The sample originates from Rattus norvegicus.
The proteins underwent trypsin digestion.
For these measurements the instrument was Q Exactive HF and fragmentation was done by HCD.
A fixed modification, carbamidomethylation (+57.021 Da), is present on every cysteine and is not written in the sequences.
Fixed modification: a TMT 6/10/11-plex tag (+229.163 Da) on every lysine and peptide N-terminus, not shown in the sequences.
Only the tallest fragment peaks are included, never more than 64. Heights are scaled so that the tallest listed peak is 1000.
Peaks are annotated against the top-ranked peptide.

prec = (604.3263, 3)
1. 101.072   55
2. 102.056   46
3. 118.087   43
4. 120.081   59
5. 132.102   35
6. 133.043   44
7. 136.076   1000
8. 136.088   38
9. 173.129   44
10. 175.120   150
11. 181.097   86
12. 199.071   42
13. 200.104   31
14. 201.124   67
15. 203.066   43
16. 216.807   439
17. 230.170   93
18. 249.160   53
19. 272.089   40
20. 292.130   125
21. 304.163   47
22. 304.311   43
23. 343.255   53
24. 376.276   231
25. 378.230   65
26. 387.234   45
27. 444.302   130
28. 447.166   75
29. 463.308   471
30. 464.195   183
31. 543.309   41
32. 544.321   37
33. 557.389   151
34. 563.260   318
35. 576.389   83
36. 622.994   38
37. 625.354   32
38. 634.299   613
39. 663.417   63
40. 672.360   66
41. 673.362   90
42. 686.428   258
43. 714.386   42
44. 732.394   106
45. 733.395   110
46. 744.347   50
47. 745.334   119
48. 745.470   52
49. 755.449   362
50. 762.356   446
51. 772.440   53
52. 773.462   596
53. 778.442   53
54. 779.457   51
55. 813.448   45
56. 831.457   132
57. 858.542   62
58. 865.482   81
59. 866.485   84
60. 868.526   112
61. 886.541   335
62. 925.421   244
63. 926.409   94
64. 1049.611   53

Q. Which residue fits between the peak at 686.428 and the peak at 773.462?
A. The spacing of 87.034 matches serine (S), whose residue mass is 87.032.

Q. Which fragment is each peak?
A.
  175.120 y1 +R
  304.163 y2 +E
  464.195 y3 +C
  563.260 y4 +V
  634.299 y5 +A
  762.356 y6 +Q
  925.421 y7 +Y
  343.255 b1 +L
  444.302 b2 +T
  557.389 b3 +L
  686.428 b4 +E
  773.462 b5 +S
  886.541 b6 +L
  1049.611 b7 +Y
  447.166 y3-NH3
  744.347 y6-H2O
  745.334 y6-NH3
  755.449 b5-H2O
  868.526 b6-H2O
  745.470 a5
  173.129 internal-SL-CO
  200.104 internal-QA
  201.124 internal-SL
  292.130 internal-YQ
  101.072 imm(Q)
  102.056 imm(E)
  133.043 imm(C(cam))
  136.076 imm(Y)
  230.170 cleaved tag

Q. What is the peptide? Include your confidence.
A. LTLESLYQAVCER
Conf.: 99%

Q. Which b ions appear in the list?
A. b1, b2, b3, b4, b5, b6 and b7.

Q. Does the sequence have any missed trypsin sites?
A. There are none.